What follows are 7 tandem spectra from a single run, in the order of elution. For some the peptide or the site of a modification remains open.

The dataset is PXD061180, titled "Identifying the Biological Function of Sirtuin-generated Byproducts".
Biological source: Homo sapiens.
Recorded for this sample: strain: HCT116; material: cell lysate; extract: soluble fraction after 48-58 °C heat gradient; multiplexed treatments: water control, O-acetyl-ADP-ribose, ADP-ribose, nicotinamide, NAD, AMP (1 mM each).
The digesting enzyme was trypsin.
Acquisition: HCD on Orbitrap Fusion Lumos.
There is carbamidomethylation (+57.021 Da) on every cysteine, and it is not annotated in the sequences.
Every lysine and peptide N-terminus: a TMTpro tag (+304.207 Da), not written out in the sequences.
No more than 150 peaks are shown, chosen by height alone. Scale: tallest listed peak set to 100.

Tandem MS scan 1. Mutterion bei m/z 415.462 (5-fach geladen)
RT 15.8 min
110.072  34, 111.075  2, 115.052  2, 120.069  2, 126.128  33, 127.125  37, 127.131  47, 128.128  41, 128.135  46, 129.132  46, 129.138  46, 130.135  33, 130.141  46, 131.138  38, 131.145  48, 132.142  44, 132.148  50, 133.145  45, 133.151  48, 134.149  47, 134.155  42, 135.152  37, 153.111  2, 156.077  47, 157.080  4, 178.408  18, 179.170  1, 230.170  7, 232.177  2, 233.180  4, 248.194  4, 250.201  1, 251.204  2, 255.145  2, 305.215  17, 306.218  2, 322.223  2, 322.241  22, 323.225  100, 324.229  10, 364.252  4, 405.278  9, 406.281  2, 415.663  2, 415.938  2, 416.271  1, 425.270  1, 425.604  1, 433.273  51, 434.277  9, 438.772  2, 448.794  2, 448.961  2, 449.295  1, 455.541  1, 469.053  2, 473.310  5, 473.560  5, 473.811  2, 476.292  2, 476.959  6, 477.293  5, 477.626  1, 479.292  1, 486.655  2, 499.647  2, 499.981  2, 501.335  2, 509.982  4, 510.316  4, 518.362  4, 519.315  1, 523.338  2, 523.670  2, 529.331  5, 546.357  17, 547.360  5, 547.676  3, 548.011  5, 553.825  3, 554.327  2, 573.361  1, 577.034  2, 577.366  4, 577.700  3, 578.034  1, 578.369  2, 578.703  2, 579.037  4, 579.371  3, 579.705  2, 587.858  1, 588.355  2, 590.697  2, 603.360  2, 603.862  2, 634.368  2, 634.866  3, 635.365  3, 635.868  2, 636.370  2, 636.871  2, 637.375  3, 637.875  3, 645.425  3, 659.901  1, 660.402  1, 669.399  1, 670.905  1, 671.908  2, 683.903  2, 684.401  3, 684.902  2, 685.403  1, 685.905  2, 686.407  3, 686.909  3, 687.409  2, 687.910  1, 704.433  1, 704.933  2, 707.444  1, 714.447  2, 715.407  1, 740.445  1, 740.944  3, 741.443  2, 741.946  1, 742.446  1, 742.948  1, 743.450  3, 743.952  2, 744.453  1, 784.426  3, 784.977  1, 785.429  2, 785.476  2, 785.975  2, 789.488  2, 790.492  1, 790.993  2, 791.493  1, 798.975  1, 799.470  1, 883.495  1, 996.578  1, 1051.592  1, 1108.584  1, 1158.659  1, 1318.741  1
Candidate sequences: no peptide assigned
Precursor neutral mass: 2072.274 Da

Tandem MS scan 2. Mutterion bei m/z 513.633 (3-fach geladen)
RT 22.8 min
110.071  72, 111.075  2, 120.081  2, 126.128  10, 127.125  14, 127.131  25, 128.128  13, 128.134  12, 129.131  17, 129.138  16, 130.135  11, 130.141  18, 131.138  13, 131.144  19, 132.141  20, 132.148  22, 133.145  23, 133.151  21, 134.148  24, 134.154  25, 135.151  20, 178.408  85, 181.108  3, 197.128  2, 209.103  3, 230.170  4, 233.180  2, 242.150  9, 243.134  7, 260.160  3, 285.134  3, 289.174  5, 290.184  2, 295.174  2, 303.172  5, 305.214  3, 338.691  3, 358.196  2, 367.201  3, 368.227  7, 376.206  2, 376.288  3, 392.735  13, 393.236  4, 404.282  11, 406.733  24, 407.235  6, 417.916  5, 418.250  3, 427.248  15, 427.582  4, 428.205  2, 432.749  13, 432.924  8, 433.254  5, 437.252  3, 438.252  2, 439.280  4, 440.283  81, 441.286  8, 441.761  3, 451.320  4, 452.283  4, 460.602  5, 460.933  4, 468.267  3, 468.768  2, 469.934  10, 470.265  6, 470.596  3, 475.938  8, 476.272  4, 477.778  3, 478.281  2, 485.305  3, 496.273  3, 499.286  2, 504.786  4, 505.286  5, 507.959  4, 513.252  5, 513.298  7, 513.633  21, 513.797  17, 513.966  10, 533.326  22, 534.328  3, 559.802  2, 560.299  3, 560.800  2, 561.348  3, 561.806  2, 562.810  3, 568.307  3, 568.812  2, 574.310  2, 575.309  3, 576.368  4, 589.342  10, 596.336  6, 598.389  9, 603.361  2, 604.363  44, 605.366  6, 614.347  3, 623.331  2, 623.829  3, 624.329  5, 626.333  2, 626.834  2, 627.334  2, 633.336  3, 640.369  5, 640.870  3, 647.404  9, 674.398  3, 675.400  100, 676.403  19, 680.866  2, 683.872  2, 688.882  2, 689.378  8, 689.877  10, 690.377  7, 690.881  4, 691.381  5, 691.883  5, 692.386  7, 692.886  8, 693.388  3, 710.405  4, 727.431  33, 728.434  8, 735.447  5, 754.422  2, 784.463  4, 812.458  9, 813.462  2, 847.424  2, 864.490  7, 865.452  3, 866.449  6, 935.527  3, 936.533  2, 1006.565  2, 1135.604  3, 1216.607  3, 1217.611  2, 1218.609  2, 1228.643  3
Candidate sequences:
* VEAAFLCRLR, very low
Precursor neutral mass: 1537.877 Da
Peak annotations:
m/z 675.400: b4
m/z 604.363: b3
m/z 127.131: reporter
m/z 134.154: reporter
m/z 134.148: reporter
m/z 133.145: reporter
m/z 132.148: reporter
m/z 533.326: b2
m/z 513.633: precursor(3+)
m/z 133.151: reporter
m/z 135.151: reporter
m/z 132.141: reporter
m/z 131.144: reporter
m/z 676.403: b4+i
m/z 130.141: reporter
m/z 129.131: reporter
m/z 129.138: reporter
m/z 127.125: reporter
m/z 432.749: y6(2+)
m/z 128.128: reporter
m/z 131.138: reporter
m/z 128.134: reporter
m/z 130.135: reporter
m/z 404.282: b1
m/z 126.128: reporter
m/z 513.966: precursor(3+)+i
m/z 647.404: a4
m/z 864.490: y6
m/z 605.366: b3+i
m/z 433.254: y6(2+)+i
m/z 576.368: a3
m/z 507.959: precursor-NH3(3+)
m/z 376.288: a1
m/z 468.267: y7(2+)
m/z 568.307: y9(2+)
m/z 1135.604: y9
m/z 305.214: tag ion
m/z 534.328: b2+i
m/z 935.527: y7
m/z 468.768: y7(2+)+i
m/z 1006.565: y8
m/z 120.081: Imm-F
m/z 568.812: y9(2+)+i
m/z 936.533: y7+i

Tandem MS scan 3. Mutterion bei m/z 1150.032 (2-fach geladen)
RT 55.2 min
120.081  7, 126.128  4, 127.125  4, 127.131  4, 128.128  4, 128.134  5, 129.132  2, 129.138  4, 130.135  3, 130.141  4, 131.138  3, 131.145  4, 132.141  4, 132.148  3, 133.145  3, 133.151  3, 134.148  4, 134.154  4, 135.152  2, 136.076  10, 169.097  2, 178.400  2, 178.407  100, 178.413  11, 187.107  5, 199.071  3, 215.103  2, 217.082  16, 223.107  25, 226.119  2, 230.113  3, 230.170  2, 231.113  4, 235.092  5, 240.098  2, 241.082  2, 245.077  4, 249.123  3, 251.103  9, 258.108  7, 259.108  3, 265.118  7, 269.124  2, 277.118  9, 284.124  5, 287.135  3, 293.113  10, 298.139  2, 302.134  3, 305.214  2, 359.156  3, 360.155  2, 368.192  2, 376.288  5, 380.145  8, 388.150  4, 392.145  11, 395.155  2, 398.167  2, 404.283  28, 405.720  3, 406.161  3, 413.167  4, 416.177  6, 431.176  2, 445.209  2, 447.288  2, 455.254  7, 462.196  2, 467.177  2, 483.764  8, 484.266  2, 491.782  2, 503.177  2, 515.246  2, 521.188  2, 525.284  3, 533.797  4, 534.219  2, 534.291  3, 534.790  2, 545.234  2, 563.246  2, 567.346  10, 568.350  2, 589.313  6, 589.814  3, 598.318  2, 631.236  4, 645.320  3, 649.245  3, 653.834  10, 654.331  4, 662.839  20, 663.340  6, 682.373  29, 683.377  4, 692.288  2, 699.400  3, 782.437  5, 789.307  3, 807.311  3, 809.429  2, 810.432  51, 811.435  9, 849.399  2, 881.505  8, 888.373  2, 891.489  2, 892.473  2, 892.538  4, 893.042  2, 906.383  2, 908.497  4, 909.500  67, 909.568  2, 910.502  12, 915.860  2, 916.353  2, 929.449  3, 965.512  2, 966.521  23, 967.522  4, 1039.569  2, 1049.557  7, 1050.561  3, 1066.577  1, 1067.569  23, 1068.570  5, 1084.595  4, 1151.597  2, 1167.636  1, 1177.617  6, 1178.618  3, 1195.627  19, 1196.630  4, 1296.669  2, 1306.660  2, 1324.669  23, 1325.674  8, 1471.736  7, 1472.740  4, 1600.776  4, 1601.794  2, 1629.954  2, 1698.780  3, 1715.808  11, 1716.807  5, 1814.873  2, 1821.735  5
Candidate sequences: no confident match
Precursor neutral mass: 2298.049 Da

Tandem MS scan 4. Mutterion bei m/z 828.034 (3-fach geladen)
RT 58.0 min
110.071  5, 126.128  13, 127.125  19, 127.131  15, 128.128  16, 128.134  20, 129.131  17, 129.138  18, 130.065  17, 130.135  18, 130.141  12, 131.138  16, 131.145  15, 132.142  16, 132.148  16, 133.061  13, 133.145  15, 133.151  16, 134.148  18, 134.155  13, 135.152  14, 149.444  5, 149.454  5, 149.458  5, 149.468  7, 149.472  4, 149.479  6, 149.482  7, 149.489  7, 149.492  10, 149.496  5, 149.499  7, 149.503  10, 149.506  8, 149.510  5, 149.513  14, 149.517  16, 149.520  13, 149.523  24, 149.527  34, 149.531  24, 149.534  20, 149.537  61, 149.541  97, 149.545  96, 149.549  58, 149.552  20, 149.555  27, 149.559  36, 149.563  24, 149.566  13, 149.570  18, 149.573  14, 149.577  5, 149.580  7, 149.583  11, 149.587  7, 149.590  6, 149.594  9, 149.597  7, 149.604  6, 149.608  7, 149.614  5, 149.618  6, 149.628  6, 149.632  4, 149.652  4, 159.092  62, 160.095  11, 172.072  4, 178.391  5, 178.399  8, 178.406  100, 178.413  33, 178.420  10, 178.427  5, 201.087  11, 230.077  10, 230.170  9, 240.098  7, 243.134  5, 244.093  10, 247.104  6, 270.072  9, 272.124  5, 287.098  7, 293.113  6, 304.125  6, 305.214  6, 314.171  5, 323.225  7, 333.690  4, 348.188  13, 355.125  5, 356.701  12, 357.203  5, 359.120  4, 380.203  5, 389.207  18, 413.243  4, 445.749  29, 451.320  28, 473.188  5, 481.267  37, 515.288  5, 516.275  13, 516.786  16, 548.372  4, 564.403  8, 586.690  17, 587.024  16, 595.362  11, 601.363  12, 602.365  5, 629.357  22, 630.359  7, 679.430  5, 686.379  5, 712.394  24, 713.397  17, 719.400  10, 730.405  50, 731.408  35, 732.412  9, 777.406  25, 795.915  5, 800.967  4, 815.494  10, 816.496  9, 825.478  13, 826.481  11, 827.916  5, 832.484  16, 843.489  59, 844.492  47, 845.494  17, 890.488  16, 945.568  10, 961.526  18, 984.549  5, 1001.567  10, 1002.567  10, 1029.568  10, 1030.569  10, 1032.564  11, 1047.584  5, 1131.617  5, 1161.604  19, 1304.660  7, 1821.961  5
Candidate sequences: unidentified
Precursor neutral mass: 2481.080 Da

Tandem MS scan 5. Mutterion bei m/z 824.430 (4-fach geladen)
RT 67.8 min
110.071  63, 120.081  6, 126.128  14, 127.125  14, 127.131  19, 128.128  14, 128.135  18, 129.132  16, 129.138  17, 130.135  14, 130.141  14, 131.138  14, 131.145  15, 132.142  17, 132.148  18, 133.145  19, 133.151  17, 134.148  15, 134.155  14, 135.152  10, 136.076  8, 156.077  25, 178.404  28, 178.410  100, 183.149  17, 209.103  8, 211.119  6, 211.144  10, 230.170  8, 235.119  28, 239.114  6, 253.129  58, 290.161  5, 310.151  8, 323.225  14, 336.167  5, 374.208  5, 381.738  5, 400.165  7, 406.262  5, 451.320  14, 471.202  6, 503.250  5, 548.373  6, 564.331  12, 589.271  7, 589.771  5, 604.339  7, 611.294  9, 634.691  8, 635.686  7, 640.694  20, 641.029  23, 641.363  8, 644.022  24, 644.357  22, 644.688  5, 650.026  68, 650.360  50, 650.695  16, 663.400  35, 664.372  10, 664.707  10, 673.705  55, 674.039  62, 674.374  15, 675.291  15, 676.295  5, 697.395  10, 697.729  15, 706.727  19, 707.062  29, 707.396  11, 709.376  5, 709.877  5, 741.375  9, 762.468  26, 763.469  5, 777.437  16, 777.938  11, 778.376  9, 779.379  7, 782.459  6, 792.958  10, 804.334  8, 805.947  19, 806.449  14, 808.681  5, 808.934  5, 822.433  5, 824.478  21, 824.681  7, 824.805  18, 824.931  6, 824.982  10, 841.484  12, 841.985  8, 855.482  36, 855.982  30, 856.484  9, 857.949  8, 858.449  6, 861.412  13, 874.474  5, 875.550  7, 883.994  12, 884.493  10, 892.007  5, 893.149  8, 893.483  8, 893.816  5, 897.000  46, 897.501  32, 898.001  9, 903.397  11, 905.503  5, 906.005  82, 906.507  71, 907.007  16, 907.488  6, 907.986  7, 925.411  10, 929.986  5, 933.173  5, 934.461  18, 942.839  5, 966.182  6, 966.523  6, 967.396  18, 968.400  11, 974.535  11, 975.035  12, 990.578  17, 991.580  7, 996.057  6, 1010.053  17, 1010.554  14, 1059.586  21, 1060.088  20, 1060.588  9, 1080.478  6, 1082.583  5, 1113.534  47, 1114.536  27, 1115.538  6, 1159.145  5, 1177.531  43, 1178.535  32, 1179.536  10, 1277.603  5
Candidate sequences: none found
Precursor neutral mass: 3293.691 Da

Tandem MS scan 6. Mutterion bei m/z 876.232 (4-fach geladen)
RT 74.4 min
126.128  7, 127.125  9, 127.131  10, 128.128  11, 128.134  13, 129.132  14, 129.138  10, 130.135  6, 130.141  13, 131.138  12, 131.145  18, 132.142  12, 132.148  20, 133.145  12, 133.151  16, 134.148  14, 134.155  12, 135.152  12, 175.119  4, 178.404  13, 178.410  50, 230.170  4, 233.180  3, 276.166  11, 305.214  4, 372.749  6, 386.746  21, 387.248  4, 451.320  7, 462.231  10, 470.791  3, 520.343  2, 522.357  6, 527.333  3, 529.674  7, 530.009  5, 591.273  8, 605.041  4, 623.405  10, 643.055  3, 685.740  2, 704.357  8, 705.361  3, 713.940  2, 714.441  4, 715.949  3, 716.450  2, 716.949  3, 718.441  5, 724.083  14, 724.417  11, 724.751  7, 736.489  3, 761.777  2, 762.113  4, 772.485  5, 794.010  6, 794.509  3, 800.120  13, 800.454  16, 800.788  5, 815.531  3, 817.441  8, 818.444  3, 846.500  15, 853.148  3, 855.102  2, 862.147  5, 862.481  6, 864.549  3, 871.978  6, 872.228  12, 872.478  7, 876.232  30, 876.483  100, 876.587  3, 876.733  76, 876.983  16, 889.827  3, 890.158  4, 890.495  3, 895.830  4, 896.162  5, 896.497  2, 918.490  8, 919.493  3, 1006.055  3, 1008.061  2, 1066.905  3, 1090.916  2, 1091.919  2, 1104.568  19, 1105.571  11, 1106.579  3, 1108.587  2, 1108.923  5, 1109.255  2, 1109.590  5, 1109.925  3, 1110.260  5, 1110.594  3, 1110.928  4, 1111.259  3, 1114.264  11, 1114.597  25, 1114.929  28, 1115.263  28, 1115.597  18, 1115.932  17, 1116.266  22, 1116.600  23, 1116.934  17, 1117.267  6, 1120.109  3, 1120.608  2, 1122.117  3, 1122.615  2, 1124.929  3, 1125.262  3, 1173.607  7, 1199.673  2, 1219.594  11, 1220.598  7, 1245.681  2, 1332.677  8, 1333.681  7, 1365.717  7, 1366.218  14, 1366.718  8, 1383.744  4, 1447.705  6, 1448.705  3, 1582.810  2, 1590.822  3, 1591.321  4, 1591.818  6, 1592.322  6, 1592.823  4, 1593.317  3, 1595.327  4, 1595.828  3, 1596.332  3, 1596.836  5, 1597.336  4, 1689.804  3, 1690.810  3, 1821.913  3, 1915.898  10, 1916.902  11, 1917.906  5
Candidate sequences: no confident match
Precursor neutral mass: 3500.899 Da

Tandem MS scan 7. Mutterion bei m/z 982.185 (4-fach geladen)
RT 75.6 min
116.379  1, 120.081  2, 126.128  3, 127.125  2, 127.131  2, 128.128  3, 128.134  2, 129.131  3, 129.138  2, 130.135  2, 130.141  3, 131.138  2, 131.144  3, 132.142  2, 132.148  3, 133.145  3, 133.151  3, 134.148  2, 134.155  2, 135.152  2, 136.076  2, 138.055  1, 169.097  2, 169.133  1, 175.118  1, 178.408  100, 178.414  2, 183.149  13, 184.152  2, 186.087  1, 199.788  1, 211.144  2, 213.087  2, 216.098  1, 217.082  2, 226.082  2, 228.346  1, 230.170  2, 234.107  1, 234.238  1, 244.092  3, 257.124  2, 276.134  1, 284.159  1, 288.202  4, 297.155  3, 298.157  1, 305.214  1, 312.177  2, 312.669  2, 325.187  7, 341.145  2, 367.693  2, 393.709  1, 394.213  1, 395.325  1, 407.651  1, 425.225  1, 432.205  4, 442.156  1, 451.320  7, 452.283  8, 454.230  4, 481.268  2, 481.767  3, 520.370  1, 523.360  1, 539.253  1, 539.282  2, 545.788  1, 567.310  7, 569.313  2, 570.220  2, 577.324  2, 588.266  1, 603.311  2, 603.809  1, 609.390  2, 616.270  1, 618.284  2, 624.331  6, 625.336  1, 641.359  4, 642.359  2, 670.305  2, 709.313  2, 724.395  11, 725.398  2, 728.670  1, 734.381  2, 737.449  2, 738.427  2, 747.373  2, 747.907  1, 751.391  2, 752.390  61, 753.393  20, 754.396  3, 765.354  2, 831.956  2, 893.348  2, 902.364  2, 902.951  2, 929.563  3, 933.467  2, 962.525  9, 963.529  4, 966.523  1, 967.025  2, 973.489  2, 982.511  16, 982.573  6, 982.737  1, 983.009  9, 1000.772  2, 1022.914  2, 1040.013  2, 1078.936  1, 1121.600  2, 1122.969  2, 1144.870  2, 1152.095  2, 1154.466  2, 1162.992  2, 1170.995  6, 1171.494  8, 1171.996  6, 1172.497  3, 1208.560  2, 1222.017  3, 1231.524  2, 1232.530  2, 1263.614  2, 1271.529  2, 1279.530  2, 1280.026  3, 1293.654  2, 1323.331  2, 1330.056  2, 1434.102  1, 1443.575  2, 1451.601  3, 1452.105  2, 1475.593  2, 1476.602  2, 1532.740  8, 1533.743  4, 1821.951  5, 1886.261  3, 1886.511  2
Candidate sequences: none found
Precursor neutral mass: 3924.711 Da